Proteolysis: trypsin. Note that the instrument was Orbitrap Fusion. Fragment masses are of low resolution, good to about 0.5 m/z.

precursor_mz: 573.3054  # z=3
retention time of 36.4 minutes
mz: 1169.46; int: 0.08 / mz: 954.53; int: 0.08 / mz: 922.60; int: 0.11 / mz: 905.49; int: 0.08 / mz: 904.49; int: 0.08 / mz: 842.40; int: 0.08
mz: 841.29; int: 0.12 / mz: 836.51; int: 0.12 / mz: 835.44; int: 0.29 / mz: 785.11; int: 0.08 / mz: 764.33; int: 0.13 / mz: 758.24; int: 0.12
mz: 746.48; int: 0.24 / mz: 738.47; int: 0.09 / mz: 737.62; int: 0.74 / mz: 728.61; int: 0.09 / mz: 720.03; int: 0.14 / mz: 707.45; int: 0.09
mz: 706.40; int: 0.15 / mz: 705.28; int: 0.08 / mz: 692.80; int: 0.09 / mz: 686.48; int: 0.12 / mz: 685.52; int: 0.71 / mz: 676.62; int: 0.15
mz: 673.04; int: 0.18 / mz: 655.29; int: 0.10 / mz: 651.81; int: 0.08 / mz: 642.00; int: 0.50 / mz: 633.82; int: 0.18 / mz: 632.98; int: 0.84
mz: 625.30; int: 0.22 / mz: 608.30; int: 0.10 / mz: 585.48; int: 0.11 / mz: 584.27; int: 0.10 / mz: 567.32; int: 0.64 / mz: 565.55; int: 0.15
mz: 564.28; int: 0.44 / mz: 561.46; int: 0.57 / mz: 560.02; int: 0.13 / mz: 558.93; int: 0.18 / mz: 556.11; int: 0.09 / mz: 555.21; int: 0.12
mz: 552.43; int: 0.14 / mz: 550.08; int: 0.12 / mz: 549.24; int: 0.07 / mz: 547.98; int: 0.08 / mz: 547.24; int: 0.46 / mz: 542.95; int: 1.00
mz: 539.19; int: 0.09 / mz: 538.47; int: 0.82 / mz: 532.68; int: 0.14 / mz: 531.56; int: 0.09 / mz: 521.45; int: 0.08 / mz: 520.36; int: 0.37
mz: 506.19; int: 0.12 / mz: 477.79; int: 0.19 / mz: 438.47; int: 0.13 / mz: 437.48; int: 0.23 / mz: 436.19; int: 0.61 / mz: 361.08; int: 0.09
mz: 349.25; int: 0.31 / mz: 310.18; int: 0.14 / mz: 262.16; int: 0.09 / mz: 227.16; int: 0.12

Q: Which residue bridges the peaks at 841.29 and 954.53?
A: The peaks are 113.24 apart, matching leucine or isoleucine (L/I) with residue mass 113.08.

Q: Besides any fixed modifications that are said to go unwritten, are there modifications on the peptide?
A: No, none.

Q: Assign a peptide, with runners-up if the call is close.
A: LLEDLADALGGTISSSR (99%)

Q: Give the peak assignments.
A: 227.16: b2, 262.16: y2, 349.25: y3, 436.19: y4, 477.79: b9++, 506.19: b10++, 532.68: y11++, 549.24: y5, 567.32: precursor-H2O+++, 584.27: b5, 585.48: b12++, 632.98: b13-H2O++, 642.00: b13++, 655.29: b6, 685.52: b14++, 720.03: b15-H2O++, 746.48: y15++, 764.33: y8, 841.29: b8, 842.40: b8 isotope, 954.53: b9, 1169.46: b12